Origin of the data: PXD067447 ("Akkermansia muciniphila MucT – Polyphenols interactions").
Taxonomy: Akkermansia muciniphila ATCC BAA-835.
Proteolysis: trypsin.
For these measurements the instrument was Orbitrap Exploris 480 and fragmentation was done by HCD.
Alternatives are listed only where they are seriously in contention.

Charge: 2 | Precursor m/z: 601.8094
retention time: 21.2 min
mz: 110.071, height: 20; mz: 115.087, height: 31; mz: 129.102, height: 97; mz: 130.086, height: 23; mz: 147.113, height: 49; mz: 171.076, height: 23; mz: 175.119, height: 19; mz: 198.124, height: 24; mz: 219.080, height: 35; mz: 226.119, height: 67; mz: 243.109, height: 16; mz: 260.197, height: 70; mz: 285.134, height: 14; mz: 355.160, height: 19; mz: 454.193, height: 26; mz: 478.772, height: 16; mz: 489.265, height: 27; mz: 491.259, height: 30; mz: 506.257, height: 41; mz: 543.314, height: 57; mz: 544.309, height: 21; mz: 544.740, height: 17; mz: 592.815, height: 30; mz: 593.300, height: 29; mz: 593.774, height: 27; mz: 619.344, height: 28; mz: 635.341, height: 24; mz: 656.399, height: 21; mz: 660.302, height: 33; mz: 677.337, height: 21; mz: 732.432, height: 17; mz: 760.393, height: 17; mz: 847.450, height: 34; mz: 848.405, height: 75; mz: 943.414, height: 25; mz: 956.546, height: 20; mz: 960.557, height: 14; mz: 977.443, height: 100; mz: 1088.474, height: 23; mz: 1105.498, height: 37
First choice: DMGDKLPADLK
Probability: 0.50
Not ruled out: DMGDKIPADLK (prob. 0.50)
Observed mass: 1201.604 Da
Assigned peaks for the leading candidate:
| m/z | ion |
|---|---|
| 147.113 | y1 +K |
| 260.197 | y2 +L |
| 543.314 | y5 +PAD |
| 656.399 | y6 +L |
| 956.546 | y9 +GDK |
| 478.772 | y9²⁺ |
| 660.302 | b6 |
| 943.414 | b9 +PAD |
| 129.102 | y1-H2O |
| 130.086 | y1-NH3 |
| 219.080 | a2 |
| 593.300 | parent-NH3²⁺ |